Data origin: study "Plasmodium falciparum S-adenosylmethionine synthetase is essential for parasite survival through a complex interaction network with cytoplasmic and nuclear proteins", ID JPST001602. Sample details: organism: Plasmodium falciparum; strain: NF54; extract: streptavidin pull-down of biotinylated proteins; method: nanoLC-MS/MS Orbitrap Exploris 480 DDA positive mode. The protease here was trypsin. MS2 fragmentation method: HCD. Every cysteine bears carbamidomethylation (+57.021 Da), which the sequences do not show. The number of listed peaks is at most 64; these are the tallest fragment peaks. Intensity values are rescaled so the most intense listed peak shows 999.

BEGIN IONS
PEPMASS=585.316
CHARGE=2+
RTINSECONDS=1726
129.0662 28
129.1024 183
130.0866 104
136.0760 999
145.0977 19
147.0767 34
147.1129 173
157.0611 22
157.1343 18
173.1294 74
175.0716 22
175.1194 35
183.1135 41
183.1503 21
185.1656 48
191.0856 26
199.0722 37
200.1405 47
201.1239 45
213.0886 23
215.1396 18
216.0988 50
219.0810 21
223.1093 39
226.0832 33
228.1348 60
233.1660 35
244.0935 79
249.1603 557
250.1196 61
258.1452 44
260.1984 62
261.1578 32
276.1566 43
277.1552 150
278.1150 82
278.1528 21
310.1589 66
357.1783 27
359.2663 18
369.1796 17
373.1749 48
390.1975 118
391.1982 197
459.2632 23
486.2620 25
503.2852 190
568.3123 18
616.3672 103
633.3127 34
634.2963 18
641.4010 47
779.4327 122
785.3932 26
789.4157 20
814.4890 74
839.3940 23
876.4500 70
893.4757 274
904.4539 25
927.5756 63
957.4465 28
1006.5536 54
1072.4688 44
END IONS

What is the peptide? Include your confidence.
YLNYILNEK
Assignment confidence: very high, 99%

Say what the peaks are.
ion	m/z
y1-H2O	129.1024
y1-NH3	130.0866
Imm-Y	136.0760
y1	147.1129
int(LN-CO)	200.1405
int(NE-CO)	216.0988
int(NE-H2O)	226.0832
int(LN)	228.1348
int(NE)	244.0935
a2	249.1603
int(NY-CO)	250.1196
y2-H2O	258.1452
y2	276.1566
b2	277.1552
int(NY)	278.1150
int(LNE)	357.1783
y3-NH3	373.1749
y3	390.1975
b3	391.1982
y4-NH3	486.2620
y4	503.2852
y5	616.3672
y6	779.4327
y7	893.4757
y8	1006.5536

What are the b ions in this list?
b2 and b3.

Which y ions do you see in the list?
y1, y2, y3, y4, y5, y6, y7 and y8.